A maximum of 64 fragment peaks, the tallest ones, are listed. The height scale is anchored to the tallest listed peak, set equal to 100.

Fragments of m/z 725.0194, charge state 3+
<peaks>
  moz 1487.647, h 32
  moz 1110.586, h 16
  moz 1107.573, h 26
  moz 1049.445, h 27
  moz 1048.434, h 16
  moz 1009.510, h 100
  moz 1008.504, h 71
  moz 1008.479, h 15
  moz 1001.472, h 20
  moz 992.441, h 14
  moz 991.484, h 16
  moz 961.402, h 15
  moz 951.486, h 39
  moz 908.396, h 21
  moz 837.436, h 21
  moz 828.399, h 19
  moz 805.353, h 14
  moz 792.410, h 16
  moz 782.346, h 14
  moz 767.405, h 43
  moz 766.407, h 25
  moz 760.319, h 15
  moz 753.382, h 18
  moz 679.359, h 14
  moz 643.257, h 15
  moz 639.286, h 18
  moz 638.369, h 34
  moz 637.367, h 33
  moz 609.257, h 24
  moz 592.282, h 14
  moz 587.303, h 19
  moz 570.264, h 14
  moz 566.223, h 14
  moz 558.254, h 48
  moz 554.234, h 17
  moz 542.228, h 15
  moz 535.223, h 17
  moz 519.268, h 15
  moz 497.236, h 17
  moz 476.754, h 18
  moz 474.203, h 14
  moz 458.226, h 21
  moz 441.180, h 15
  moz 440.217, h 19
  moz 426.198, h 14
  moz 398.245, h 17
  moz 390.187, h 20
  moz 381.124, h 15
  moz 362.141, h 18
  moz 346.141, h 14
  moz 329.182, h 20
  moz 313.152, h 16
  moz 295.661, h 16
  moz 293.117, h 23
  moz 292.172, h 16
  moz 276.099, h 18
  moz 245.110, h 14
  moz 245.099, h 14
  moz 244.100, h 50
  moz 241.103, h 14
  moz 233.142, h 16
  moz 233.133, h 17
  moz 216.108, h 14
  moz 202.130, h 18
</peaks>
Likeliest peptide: DGALTGTYESAVGNAESRYVL
ID confidence: high
Other contenders: n/a
Monoisotopic mass: 2172.0335 Da; Share of listed intensity explained: 22%; Bonds covered: 8 of 20; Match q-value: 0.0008; Specificity: one end was not made by the enzyme; Order not shown by the fragments: D1-T5, G6-E9, S10-A11, S17-L21
Assignments: 1008.50 (y9), 951.49 (y8), 637.37 (y5), 1107.57 (y10), 766.41 (y6), 908.40 (b9), 458.23 (b5), 837.44 (y7), 440.22 (b5-H2O), 497.24 (b6-H2O), 991.48 (y9-NH3)

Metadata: Recorded for this sample: organism: adeno-associated virus (recombinant vector); strain: AAV serotype 5; material: purified recombinant AAV vector preparation. The proteins had been digested by Asp-N. Measurements were performed with timsTOF fleX MALDI-2 as the instrument.